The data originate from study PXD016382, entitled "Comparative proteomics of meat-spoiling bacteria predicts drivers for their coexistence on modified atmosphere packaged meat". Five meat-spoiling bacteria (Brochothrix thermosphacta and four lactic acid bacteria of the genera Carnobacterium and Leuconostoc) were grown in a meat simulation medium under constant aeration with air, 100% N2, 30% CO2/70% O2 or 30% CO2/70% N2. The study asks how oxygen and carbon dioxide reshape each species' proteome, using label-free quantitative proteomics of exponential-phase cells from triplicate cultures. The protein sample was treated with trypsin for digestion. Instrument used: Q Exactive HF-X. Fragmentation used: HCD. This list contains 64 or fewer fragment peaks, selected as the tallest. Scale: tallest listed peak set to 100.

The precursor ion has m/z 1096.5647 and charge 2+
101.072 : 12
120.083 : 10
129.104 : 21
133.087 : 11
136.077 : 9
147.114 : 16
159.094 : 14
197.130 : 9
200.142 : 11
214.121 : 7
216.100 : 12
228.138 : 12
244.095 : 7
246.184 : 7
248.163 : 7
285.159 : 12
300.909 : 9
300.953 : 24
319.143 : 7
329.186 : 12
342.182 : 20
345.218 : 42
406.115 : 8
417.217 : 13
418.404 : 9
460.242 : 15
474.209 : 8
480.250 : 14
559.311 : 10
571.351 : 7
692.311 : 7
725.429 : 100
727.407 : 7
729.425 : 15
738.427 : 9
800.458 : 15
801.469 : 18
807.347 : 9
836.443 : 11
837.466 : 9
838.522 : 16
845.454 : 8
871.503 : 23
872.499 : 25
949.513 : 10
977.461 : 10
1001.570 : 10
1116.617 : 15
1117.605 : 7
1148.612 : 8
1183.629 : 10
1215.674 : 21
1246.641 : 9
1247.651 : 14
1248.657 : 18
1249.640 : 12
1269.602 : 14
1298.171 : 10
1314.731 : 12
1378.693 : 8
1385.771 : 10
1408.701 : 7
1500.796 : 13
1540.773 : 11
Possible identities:
1) GVQM[+15.9949]M[+15.9949]LDAVVDYLPGPLDVK 0.99
PTMs: oxidation on M4 and oxidation on M5; Formula: C97H158N22O31S2; Mass error: +11.1 ppm; Share of listed intensity explained: 37%; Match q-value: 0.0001; Measured neutral mass: 2191.115 Da
Assigned peaks: 725.429 y(7) | 129.104 a(2) | 1215.674 y(11) | 838.522 y(8) | 147.114 y(1) | 1116.617 y(10) | 480.250 internal PGPLD | 1500.796 y(14) | 285.159 b(3) | 1314.731 y(12) | 101.072 imm. Q | 1385.771 y(13) | 977.461 b(9) | 1001.570 y(9) | 136.077 imm. Y | 807.347 b(7) | 246.184 y(2) | 571.351 y(5) | 692.311 b(6)